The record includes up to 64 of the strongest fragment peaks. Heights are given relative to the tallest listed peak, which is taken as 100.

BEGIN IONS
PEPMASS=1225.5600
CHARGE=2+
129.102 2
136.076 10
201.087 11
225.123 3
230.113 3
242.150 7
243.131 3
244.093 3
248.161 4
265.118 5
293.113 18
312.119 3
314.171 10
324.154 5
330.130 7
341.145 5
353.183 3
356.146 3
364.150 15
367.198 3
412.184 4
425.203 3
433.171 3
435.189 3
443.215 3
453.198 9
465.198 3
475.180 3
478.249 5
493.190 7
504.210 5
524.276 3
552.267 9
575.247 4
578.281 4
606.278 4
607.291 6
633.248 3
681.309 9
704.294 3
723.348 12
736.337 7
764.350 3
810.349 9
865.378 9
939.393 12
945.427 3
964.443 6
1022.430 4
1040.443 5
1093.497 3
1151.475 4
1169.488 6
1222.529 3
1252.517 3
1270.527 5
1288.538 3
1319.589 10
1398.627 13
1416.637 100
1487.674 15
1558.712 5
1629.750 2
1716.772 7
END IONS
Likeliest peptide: YEAELQSAAAPPEEVEEETETK
How sure: 99%
Modified residues: none
Molecular formula: C104H160N24O44
Bond coverage: 18 of 21
Order taken from the database: Y1-E2, T19-E20, T21-K22
Annotated peaks: y1-H2O = 129.102; imm Y = 136.076; internal EA = 201.087; internal SAA = 230.113; internal LQ = 242.150; y2 = 248.161; a2 = 265.118; b2 = 293.113; internal EAE-H2O = 312.119; internal AEL = 314.171; internal PPE = 324.154; internal EAE = 330.130; internal PEE = 356.146; b3 = 364.150; internal EAEL = 443.215; internal PPEE = 453.198; a4 = 465.198; b4-H2O = 475.180; y4 = 478.249; b4 = 493.190; internal PPEEV = 552.267; a5 = 578.281; b5 = 606.278; y5 = 607.291; internal PPEEVE = 681.309; y6 = 736.337; y7 = 865.378; b9-H2O = 945.427; y8 = 964.443; y9 = 1093.497; y10 = 1222.529; y11 = 1319.589; y12-H2O = 1398.627; y12 = 1416.637; y13 = 1487.674; y14 = 1558.712; y15 = 1629.750; y16 = 1716.772

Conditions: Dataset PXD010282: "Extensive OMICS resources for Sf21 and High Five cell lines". Organisms in this study: Spodoptera frugiperda and Trichoplusia ni. Experimental condition: strain: Sf21; material: cells; extract: tryptic peptides, high pH reversed-phase prefractionated; method: MaxQuant Andromeda peak list, HCD FTMS. Enzymatic digestion was performed using trypsin. Fragments with a clear isotope pattern were recalculated as singly charged ions.